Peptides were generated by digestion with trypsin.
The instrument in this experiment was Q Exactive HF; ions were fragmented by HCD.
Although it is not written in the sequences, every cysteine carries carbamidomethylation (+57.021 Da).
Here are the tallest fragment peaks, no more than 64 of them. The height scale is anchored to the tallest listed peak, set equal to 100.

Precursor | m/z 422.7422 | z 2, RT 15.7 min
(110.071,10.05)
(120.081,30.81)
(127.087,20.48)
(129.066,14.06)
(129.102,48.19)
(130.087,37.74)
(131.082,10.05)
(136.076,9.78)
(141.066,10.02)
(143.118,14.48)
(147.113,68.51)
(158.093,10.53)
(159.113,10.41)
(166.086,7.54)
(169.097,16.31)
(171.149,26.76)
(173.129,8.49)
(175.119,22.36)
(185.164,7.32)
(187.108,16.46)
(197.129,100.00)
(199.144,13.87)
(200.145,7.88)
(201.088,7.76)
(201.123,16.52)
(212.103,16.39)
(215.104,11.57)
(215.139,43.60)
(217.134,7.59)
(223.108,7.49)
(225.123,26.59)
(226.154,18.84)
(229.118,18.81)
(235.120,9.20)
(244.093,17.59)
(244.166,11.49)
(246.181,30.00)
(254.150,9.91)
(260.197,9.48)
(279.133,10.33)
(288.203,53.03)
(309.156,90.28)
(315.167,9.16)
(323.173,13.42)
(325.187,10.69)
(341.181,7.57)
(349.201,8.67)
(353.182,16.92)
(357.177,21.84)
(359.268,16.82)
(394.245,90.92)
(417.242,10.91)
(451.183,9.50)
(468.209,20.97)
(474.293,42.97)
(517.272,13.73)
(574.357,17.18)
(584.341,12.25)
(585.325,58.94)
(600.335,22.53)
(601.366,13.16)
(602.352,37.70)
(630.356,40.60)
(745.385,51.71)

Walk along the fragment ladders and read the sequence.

Precursor (2+) at m/z 422.7422: neutral mass 843.470 Da.

y ions: C-terminus first, starting mass water plus a proton (19.018):
y1 147.113: +128.095 = K
y2 246.181: +99.068 = V
y3 359.268: +113.087 = L/I
y4 474.293: +115.025 = D
y5 602.352: +128.059 = Q
What is left from the last y ion to MH+: 242.13 = a gap that fits E + L/I, or K + N (order open)

The steps fix [gap 242.13]QDLVK, where a mass stands for residues that they leave open. L is written for L/I.

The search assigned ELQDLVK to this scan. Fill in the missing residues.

Gap 242.13 -> EL (242.127)
Peptide mass: 843.470 Da (calculated).

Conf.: very high
Fragment matches:
147.113	y1
585.325	y5-17
129.102	y1-18
215.139	a2
474.293	y4
130.087	y1-17
602.352	y5
246.181	y2
225.123	b2-18
357.177	int. LQD
468.209	b4-18
353.182	b3-18
359.268	y3
584.341	y5-18